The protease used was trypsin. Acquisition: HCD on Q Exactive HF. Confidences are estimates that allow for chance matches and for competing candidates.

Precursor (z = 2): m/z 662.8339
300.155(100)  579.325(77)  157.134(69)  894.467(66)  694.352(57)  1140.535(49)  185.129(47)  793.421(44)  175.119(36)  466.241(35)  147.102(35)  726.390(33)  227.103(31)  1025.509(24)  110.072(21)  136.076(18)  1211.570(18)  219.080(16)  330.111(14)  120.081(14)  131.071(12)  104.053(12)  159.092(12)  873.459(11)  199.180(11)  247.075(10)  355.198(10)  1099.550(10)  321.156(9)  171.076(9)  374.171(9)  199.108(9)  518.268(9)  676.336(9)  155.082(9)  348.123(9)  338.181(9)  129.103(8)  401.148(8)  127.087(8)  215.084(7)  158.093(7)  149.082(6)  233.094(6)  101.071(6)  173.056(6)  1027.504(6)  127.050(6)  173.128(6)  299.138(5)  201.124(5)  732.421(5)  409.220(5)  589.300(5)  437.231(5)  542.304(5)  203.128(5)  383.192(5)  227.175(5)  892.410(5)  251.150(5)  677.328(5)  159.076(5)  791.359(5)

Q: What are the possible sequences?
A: LADMTVDLGAYR
Match confidence: 99%

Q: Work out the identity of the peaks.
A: 104.053 is immonium M, 136.076 is immonium Y, 157.134 is a2, 158.093 is y1-NH3, 173.128 is TV-CO internal, 175.119 is y1, 185.129 is b2, 201.124 is TV internal, 215.084 is MT-H2O internal, 219.080 is DM-CO internal, 233.094 is MT internal, 247.075 is DM internal, 300.155 is b3, 321.156 is y2-NH3, 330.111 is DMT-H2O internal, 338.181 is y2, 348.123 is DMT internal, 409.220 is y3, 466.241 is y4, 579.325 is y5, 676.336 is y6-H2O, 677.328 is y6-NH3, 694.352 is y6, 793.421 is y7, 894.467 is y8, 1025.509 is y9, 1140.535 is y10, 1211.570 is y11

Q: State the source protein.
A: L-amino acid oxidase catalytic subunit M[alpha] (LAO1, O04923), residues 102 to 113 (not unique: other genes encoding it, 1).

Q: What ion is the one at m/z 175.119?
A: m/z 175.119, ion y1, the last residue (R), charge 1+.

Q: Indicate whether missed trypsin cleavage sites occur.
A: No missed sites.